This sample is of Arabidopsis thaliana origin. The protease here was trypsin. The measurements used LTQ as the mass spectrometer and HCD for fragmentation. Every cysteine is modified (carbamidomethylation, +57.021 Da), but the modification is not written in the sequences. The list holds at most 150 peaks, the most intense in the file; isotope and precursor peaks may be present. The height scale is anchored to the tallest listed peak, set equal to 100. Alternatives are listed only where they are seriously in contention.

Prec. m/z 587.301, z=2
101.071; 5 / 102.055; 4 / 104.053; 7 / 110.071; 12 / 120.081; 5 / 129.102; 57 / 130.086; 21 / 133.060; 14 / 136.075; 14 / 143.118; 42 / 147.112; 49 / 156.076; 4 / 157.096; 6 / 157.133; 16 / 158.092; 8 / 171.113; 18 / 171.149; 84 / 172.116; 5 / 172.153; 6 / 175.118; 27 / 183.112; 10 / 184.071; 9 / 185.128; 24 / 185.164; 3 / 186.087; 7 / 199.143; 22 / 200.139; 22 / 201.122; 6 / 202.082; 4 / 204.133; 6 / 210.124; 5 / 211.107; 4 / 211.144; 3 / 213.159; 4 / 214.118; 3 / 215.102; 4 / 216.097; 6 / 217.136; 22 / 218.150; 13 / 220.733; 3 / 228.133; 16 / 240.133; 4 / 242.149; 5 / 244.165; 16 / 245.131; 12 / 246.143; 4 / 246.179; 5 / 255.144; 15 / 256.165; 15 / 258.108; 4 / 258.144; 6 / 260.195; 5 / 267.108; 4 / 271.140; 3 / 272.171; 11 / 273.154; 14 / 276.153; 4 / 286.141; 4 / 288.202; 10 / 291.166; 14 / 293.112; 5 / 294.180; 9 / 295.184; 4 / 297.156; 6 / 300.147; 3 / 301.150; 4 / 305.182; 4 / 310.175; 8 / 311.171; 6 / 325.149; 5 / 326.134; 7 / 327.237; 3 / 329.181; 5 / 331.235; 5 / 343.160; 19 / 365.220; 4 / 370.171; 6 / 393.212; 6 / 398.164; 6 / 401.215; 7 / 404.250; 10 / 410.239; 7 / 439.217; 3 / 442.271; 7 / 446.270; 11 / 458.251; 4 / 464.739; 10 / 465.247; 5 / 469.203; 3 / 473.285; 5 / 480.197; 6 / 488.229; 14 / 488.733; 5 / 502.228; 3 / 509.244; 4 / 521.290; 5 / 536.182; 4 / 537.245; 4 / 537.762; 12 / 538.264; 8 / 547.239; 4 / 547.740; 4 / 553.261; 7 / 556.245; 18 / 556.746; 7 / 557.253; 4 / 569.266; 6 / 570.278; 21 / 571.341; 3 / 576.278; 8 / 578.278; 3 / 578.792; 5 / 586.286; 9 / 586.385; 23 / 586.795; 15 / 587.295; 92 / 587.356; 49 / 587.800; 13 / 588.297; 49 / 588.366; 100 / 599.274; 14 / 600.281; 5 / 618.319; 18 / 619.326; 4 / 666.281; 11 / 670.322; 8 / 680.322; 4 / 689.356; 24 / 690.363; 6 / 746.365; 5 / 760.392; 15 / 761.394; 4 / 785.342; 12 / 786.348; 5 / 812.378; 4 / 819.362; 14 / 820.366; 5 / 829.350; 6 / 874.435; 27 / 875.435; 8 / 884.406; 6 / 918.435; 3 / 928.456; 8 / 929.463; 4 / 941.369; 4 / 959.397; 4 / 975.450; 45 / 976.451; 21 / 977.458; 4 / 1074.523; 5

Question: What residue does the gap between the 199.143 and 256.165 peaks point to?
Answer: Difference 57.022, in line with glycine (G) (residue mass 57.021).

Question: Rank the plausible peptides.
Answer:
1. VVGVNEHEYK - 99%

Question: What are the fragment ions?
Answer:
- 102.055: immonium E
- 110.071: immonium H
- 129.102: y1-H2O
- 130.086: y1-NH3
- 136.075: immonium Y
- 147.112: y1
- 171.149: a2
- 172.153: a2 M+1
- 199.143: b2
- 256.165: b3
- 271.140: internal GVN
- 310.175: y2
- 325.149: internal VNE-H2O
- 343.160: internal VNE
- 439.217: y3
- 488.229: y8²⁺
- 488.733: y8²⁺ M+1
- 537.762: y9²⁺
- 538.264: y9²⁺ M+1
- 576.278: y4
- 587.295: prec²⁺
- 587.800: prec²⁺ M+1
- 819.362: y6
- 820.366: y6 M+1
- 918.435: y7
- 975.450: y8
- 976.451: y8 M+1
- 977.458: y8 M+2
- 1074.523: y9

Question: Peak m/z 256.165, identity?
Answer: At m/z 256.165: b3, corresponding to the first 3 residues (VVG), charge 1+.

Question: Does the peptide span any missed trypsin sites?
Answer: No site was missed.

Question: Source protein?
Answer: Glyceraldehyde-3-phosphate dehydrogenase GAPC2, cytosolic (GAPC2, Q9FX54), residues 136 to 145 (other genes whose proteins hold it: 6).